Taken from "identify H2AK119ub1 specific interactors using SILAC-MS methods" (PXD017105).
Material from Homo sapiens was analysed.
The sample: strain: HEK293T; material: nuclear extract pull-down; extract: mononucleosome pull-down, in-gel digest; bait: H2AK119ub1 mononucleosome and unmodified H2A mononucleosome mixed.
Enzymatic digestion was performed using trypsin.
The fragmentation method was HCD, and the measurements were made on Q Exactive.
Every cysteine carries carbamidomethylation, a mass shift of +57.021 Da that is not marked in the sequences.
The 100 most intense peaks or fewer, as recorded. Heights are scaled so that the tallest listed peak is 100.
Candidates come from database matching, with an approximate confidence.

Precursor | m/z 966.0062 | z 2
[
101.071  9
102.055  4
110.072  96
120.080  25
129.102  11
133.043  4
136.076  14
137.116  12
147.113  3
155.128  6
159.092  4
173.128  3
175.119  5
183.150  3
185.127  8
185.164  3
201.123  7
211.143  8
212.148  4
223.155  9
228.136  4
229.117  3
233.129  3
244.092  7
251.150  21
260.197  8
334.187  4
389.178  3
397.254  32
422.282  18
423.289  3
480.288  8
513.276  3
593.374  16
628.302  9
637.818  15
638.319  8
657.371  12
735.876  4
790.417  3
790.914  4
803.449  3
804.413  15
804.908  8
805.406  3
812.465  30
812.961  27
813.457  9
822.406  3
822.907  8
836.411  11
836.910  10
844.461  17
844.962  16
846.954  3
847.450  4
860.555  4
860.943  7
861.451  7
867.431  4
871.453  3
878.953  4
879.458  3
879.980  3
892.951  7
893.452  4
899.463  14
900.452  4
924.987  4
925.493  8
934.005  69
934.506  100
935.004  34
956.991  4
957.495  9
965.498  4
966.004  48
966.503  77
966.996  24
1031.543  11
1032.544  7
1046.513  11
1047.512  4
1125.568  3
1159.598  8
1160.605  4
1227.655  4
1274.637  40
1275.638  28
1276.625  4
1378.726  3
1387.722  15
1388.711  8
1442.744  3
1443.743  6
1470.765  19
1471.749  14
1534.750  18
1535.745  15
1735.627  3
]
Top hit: AGDLRDTGIFLDLM(+15.99)HLK (0.99)
Modifications: oxidation on M14; Molecular formula: C85H139N23O26S; Explained intensity: 72%; Bonds covered: 11 of 16; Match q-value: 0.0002; Protein's organism: Homo sapiens; Measured neutral mass: 1929.998 Da; Residues whose order the peaks leave open: A1-D3, L4-R5, T7-I9
Matched peaks: 934.506 is p-CH4SO++ isotope, 110.072 is imm. H, 966.503 is p++ isotope, 934.005 is p-CH4SO++, 966.004 is p++, 1274.637 is b12, 935.004 is p-CH4SO++ 2nd isotope, 397.254 is y3, 812.465 is y14-CH4SO++, 1275.638 is b12 isotope, 812.961 is y14-CH4SO++ isotope, 120.080 is imm. F, 966.996 is p++ 2nd isotope, 1534.750 is b14, 844.461 is y14++, 844.962 is y14++ isotope, 593.374 is y5-CH4SO, 637.818 is b12++, 1535.745 is b14 isotope, 1387.722 is b13, 899.463 is b9, 657.371 is y5, 129.102 is y1-H2O, 836.411 is b15++, 1046.513 is b10, 836.910 is b15++ isotope, 628.302 is b6, 101.071 is a2, 957.495 is p-NH3++, 813.457 is y14-CH4SO++ 2nd isotope, 638.319 is b12++ isotope, 260.197 is y2, 1159.598 is b11, 480.288 is y4-CH4SO, 244.092 is b3, 892.951 is b16++, 1160.605 is b11 isotope, 1047.512 is b10 isotope, 893.452 is b16++ isotope, 956.991 is p-H2O++, 147.113 is y1, 513.276 is b5